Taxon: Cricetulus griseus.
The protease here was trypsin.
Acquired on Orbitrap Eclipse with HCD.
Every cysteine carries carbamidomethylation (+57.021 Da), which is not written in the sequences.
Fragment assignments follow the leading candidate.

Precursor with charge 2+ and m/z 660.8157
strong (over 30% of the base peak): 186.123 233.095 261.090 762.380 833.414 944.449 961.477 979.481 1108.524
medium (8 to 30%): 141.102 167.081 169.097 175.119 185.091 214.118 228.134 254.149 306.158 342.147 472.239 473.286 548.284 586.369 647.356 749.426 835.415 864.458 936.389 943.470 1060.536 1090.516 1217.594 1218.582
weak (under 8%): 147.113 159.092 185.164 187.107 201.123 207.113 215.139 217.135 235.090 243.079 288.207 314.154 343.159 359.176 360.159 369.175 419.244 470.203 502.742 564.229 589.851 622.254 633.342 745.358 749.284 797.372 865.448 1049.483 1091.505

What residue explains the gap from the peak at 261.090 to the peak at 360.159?
Observed difference: 99.069. Matching residue: valine (V). Residue mass: 99.068.

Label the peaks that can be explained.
[(175.119, "y1+ +R"), (306.158, "y2+ +M"), (419.244, "y3+ +L"), (548.284, "y4+ +E"), (647.356, "y5+ +V"), (762.380, "y6+ +D"), (833.414, "y7+ +A"), (961.477, "y8+ +Q"), (1060.536, "y9+ +V"), (261.090, "b2+ +EM"), (360.159, "b3+ +V"), (745.358, "y6-NH3+"), (943.470, "y8-H2O+"), (944.449, "y8-NH3+"), (472.239, "y8-H2O++"), (243.079, "b2-H2O+"), (342.147, "b3-H2O+"), (470.203, "b4-H2O+"), (233.095, "a2+"), (228.134, "internal VQ"), (359.176, "internal MVQ")]

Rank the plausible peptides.
1. EMVQADVELMR [very high, 99%]

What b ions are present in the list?
b2 and b3.

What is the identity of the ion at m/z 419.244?
At m/z 419.244 the ion is y3+, which denotes the last 3 residues (LMR), charge 1+.

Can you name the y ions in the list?
y1, y2, y3, y4, y5, y6, y7, y8 and y9.

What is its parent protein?
GDP-mannose 4,6 dehydratase (GMDS, Q8K3X3), residues 357 to 367 (other genes whose proteins hold it: 1).